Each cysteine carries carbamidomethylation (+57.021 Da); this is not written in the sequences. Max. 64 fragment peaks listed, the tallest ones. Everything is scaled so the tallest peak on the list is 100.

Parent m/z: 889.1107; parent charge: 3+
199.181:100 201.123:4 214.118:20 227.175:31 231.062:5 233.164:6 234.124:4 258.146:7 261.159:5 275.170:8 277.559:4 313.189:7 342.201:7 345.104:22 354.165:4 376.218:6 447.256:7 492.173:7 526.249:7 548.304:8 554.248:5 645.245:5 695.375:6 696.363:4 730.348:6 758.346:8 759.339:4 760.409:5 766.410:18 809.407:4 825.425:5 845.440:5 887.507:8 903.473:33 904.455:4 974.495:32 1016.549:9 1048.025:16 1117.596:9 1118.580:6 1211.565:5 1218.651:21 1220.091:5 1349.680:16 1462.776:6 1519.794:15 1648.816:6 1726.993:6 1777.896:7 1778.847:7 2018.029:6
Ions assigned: 199.181 a2; 227.175 b2; 231.062 internal DD; 258.146 y2-NH3; 275.170 y2; 342.201 b3; 345.104 internal DDN; 376.218 y3; 447.256 y4; 492.173 internal DDNF; 548.304 y5; 554.248 b5-NH3; 695.375 y6; 758.346 b7-NH3; 760.409 y14++; 766.410 y7; 903.473 y8; 974.495 y18++; 1016.549 y9; 1048.025 y19++; 1117.596 y10; 1211.565 y22-NH3++; 1218.651 y11; 1220.091 y22++; 1349.680 y12; 1462.776 y13; 1519.794 y14; 1648.816 y15; 1777.896 y16
Rank 1: IIDDNFGIEEGLMTTIHAFTATQK - near certain
Modified residues: none; Calculated monoisotopic mass: 2664.3105 Da; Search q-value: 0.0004; Observed mass: 2664.310 Da; Residues whose order the peaks leave open: D4-N5, G7-I8, Q23-K24

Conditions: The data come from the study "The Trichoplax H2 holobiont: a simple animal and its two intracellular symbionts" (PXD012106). Sample origin: Trichoplax sp. H2. Sample details: material: whole animals. Proteolysis was carried out with trypsin. MS instrument: Q Exactive | fragmentation: HCD.